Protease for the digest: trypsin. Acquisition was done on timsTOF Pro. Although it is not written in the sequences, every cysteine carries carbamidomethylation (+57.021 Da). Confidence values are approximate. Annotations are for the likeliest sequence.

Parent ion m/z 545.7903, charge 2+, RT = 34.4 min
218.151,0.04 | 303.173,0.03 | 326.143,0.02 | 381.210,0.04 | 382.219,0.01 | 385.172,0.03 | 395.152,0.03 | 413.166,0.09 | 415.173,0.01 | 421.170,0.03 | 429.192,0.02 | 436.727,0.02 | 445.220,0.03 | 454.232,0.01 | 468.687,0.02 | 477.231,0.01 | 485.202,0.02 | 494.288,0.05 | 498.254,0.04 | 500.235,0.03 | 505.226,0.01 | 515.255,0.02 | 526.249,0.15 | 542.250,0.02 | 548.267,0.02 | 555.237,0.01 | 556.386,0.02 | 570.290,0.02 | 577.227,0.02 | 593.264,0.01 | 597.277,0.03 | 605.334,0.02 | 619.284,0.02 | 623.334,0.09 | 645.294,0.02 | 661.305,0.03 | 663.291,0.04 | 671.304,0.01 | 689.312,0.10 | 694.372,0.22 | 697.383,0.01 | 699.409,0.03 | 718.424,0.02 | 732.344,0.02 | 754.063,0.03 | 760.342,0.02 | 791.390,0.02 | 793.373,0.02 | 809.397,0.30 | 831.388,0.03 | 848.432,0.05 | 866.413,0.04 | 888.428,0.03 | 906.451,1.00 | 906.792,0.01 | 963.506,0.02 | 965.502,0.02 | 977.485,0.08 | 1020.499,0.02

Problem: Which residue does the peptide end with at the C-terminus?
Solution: Lysine, i.e. K.

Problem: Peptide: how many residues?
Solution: 10 residues long.

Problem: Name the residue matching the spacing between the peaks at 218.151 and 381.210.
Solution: The gap amounts to 163.059; the matching residue is tyrosine (Y) at residue mass 163.063.

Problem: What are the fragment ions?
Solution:
y2 +AK: 218.151
y3 +Y: 381.210
y4 +I: 494.288
y5 +E: 623.334
y6 +A: 694.372
y7 +D: 809.397
y8 +P: 906.451
y9 +A: 977.485
b6: 597.277
y7-H2O: 791.390
y8-NH3 2+: 445.220
PDAE internal: 413.166
DAEI internal: 429.192
AEIY internal: 477.231
PDAEI internal: 526.249
PDAEIY internal: 689.312

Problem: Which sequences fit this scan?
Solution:
  LAPDAEIYAK - 99%

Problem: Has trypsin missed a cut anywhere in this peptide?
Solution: Missed cleavages: none.

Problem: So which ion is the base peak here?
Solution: At m/z 906.451: y8, corresponding to the last 8 residues (PDAEIYAK), charge 1+.

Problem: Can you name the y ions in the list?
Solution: y2, y3, y4, y5, y6, y7, y8 and y9.

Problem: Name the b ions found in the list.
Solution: b6.